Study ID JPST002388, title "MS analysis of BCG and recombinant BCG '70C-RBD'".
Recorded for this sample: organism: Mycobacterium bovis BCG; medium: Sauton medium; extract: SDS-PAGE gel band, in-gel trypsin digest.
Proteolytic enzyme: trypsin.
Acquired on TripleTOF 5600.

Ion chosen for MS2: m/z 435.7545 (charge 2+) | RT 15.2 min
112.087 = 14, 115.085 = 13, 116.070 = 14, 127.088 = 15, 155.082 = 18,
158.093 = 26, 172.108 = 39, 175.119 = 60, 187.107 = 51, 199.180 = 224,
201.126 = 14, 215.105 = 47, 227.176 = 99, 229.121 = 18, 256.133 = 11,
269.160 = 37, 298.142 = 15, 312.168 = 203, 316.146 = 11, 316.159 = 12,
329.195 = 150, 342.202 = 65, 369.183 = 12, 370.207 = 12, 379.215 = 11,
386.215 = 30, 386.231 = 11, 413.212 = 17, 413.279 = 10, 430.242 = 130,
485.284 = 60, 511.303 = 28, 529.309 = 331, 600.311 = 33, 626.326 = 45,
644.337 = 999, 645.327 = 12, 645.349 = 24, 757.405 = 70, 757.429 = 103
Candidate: IIDVTPGR (99%)
Formula: C38H67N11O12; Theoretical neutral mass: 869.4971 Da; Intensity explained: 87%; Bond coverage: 6 of 7; Precursor neutral mass: 869.494 Da; Residues the ladder does not order: P6-G7
Peak labels:
112.087 = 14 "imm. R-NH3", 115.085 = 13 "none", 116.070 = 14 "none", 127.088 = 15 "internal PG-CO", 155.082 = 18 "internal PG",
158.093 = 26 "y1-NH3", 172.108 = 39 "none", 175.119 = 60 "y1", 187.107 = 51 "internal DV-CO", 199.180 = 224 "a2",
201.126 = 14 "internal VT", 215.105 = 47 "internal DV", 227.176 = 99 "b2", 229.121 = 18 "internal ID", 256.133 = 11 "none",
269.160 = 37 "none", 298.142 = 15 "none", 312.168 = 203 "y3-NH3", 316.146 = 11 "none", 316.159 = 12 "none",
329.195 = 150 "y3", 342.202 = 65 "b3", 369.183 = 12 "none", 370.207 = 12 "y7-H2O^2", 379.215 = 11 "y7^2",
386.215 = 30 "none", 386.231 = 11 "none", 413.212 = 17 "y4-NH3", 413.279 = 10 "none", 430.242 = 130 "y4",
485.284 = 60 "none", 511.303 = 28 "y5-H2O", 529.309 = 331 "y5", 600.311 = 33 "none", 626.326 = 45 "y6-H2O",
644.337 = 999 "y6", 645.327 = 12 "none", 645.349 = 24 "none", 757.405 = 70 "none", 757.429 = 103 "y7"